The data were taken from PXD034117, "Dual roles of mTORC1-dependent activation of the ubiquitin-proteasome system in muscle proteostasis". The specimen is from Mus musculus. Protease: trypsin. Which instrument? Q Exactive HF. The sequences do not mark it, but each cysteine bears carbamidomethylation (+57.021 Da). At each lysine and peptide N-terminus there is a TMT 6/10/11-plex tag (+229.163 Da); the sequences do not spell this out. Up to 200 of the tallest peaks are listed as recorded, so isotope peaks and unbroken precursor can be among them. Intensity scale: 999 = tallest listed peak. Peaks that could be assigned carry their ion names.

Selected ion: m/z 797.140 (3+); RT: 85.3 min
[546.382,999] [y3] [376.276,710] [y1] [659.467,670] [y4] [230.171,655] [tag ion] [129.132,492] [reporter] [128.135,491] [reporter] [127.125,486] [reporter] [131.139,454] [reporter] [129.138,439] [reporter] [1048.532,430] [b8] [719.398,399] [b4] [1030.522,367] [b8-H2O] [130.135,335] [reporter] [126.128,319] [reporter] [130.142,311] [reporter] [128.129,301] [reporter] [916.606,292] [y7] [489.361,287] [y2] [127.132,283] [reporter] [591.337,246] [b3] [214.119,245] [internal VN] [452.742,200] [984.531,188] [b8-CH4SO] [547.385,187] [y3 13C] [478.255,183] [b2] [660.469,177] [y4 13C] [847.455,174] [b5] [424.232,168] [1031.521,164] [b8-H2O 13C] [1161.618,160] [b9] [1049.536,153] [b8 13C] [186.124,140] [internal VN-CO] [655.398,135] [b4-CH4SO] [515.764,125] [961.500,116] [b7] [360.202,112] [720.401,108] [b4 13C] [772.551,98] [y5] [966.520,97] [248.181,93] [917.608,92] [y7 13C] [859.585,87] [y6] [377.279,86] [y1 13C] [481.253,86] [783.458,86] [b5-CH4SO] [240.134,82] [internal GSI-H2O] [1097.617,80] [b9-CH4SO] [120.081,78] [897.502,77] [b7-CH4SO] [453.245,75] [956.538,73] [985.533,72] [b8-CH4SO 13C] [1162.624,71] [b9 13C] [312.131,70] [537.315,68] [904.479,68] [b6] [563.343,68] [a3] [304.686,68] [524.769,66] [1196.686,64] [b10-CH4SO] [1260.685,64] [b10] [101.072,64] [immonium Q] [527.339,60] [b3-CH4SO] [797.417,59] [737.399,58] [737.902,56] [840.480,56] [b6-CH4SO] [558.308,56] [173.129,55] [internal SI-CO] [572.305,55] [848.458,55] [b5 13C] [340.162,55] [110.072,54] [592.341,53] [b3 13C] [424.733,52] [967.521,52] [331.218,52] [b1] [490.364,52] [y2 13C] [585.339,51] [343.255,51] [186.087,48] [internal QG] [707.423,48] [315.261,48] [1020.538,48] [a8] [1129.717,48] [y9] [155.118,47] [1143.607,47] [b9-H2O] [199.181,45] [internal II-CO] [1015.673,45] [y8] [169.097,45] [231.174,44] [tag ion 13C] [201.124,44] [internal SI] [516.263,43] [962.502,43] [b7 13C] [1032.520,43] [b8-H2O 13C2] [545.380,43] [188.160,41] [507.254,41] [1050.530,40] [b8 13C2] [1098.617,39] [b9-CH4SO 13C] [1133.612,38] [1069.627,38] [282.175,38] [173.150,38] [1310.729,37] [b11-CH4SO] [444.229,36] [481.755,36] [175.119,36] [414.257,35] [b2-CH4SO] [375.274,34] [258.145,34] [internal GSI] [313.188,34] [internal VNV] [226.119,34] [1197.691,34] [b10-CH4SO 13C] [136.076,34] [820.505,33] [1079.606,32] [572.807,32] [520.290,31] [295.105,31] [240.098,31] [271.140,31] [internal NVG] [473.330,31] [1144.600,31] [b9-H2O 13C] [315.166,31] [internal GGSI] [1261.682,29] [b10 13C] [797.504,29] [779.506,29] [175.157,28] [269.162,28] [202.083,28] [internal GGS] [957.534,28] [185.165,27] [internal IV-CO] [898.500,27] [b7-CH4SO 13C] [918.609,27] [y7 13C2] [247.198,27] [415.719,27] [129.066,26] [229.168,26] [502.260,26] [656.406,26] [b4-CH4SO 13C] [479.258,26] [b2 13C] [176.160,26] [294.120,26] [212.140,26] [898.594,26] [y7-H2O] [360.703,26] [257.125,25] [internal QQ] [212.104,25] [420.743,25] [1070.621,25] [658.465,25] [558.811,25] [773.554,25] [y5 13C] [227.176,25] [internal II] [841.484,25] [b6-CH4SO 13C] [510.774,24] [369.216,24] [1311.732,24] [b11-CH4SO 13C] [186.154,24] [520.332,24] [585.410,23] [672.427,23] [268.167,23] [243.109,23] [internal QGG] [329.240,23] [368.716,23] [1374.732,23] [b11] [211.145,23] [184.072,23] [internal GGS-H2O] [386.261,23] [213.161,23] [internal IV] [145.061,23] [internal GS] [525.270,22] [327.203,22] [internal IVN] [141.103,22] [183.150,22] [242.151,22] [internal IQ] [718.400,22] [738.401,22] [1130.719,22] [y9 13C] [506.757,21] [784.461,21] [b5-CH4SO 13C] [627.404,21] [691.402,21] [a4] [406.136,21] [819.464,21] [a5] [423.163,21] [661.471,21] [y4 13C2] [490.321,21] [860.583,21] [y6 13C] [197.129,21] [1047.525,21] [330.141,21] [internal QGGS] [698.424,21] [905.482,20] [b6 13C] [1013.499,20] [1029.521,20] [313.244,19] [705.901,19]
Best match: TM[Oxidation]IQQGGSIVNVGSIIGLK
P(correct): 0.99
Calculated monoisotopic mass: 2388.3816 Da
Matched intensity: 78%
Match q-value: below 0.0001
Source protein: 3-oxoacyl-[acyl-carrier-protein] reductase (Cbr4, Q91VT4)
Location: 121-139
Measured neutral mass: 2388.398 Da
Order not shown by the fragments: none